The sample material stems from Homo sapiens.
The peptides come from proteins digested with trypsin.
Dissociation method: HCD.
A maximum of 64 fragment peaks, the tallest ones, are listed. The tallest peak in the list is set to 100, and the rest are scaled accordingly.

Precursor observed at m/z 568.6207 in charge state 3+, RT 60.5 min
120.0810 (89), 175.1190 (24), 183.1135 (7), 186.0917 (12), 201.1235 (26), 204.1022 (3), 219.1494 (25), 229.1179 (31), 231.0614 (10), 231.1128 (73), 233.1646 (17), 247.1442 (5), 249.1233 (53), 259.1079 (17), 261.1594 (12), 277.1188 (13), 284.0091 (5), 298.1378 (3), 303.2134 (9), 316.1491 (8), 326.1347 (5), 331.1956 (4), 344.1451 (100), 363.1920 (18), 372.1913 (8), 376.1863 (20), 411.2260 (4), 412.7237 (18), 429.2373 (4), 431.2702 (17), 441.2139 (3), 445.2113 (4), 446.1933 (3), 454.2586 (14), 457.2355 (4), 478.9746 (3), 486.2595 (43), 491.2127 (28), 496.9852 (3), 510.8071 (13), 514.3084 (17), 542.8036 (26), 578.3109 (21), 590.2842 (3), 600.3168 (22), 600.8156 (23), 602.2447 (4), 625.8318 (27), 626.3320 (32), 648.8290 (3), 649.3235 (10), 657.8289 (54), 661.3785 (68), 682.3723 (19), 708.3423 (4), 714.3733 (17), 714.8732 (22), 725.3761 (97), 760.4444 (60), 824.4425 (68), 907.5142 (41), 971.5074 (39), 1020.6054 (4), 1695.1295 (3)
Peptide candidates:
* EFLDDLFVFM[Oxidation]QKR (confidence 0.99)
Elemental formula: C79H118N18O22S
Monoisotopic mass: 1702.8389 Da
Precursor mass error: +0.8 ppm
From protein: AT-rich interactive domain-containing protein 3B (ARID3B, Q8IVW6)
Location: 220-232
Species: Homo sapiens
Observed mass: 1702.840 Da
Order not fixed by the main ion series: E1-F2
Fragment matches:
120.0810	F immonium
175.1190	y1+
201.1235	int LD-CO
219.1494	int FV-CO
229.1179	int LD
231.0614	int DD
233.1646	int FL-CO
247.1442	int FV
249.1233	a2+
259.1079	b2-H2O+
261.1594	int FL
277.1188	b2+
303.2134	y2+
344.1451	int LDD
363.1920	y5++
372.1913	b3-H2O+
376.1863	int FLD
412.7237	y6++
431.2702	y3+
454.2586	y7-CH4SO++
486.2595	y7++
491.2127	int FLDD
514.3084	y4-CH4SO+
542.8036	y8++
578.3109	y4+
600.3168	y9++
600.8156	y9++ 13C
602.2447	b5-H2O+
625.8318	y10-CH4SO++
626.3320	y10-CH4SO++ 13C
648.8290	y10-H2O++
649.3235	y10-NH3++
657.8289	y10++
661.3785	y5-CH4SO+
682.3723	y11-CH4SO++
708.3423	y5-NH3+
714.3733	y11++
714.8732	y11++ 13C
725.3761	y5+
760.4444	y6-CH4SO+
824.4425	y6+
907.5142	y7-CH4SO+
971.5074	y7+
1020.6054	y8-CH4SO+